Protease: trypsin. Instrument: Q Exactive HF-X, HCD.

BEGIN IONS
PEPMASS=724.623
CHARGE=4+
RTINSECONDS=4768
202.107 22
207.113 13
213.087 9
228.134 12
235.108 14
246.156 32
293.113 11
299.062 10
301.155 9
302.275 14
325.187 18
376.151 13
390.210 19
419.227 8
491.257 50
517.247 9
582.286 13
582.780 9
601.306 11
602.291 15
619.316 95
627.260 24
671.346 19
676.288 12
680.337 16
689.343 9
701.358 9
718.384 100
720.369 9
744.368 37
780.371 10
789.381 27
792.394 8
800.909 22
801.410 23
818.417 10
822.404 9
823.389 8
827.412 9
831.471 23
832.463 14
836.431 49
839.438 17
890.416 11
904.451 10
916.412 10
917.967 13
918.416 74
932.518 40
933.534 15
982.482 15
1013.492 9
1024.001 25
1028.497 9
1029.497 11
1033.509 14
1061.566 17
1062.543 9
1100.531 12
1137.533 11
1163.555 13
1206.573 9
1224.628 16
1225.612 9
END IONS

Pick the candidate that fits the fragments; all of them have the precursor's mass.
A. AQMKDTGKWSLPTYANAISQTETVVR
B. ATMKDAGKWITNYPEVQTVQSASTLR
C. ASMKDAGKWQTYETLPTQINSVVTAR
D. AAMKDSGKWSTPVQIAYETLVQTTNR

Result: D, AAMKDSGKWSTPVQIAYETLVQTTNR.

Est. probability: 0.99
Ions assigned:
m/z 390.210: y3
m/z 491.257: y4
m/z 619.316: y5
m/z 718.384: y6
m/z 831.471: y7
m/z 932.518: y8
m/z 1061.566: y9
m/z 1224.628: y10
m/z 517.247: b5
m/z 789.381: b8
m/z 1163.555: b11
m/z 582.286: b11++
m/z 680.337: b13++
m/z 744.368: b14++
m/z 800.909: b15++
m/z 836.431: b16++
m/z 917.967: b17++
m/z 982.482: b18++
m/z 601.306: y5-H2O
m/z 602.291: y5-NH3
m/z 301.155: y5-H2O++
m/z 701.358: y6-NH3
m/z 671.346: b13-H2O++
m/z 792.394: b15-NH3++
m/z 827.412: b16-H2O++
m/z 1024.001: b19-H2O++
m/z 720.369: p-NH3++++
m/z 207.113: int AY-CO
m/z 228.134: int VQ
m/z 235.108: int AY
m/z 293.113: int YE
m/z 325.187: int PVQ
m/z 801.410: b15++ M+1